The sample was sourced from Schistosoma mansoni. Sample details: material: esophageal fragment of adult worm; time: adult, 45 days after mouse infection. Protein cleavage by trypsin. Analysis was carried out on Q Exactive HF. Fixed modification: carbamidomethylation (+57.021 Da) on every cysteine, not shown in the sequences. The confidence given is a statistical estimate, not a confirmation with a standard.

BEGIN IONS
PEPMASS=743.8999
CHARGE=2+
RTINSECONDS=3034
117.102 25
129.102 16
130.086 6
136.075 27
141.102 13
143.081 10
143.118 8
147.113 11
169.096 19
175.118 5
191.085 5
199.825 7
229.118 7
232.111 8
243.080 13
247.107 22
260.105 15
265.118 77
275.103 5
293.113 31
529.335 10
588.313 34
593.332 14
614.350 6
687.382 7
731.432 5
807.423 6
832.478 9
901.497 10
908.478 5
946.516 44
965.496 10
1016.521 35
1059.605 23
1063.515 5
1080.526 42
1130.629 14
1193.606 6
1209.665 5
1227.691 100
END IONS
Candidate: VCPAINTSLLSSPK (prob. 99%)
Elemental formula: C64H111N17O21S; Theoretical neutral mass: 1485.7861 Da; Share of listed intensity explained: 36%; Cleavages seen: 7 of 13; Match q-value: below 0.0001; Precursor neutral mass: 1485.785 Da
Identified fragments: y1-H2O 129.102, y1-NH3 130.086, y1 147.113, a2 232.111, b2 260.105, y12 2+ 614.350, y7 731.432, y8 832.478, y9 946.516, y10 1059.605, y11 1130.629, y12 1227.691